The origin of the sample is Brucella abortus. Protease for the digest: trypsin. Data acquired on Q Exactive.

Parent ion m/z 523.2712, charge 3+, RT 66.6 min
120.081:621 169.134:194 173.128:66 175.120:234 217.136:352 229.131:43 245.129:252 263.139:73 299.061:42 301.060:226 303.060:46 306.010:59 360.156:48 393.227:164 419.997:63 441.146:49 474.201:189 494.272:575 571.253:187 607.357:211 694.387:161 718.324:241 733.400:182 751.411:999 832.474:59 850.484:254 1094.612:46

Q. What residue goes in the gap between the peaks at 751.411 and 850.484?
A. The observed gap, 99.073, agrees with the residue mass of valine (V), 99.068.

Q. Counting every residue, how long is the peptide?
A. It has 14 residues.

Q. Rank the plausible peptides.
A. IMNDPFVGSLTFAR 0.99

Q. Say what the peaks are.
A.
175.120  y1
393.227  y3
494.272  y4
607.357  y5
694.387  y6
751.411  y7
850.484  y8
1094.612  y10
245.129  b2
474.201  b4
571.253  b5
718.324  b6
229.131  y2-NH3
733.400  y7-H2O
832.474  y8-H2O
217.136  a2
360.156  int DPF
120.081  immonium F

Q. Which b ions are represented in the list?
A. b2, b4, b5 and b6.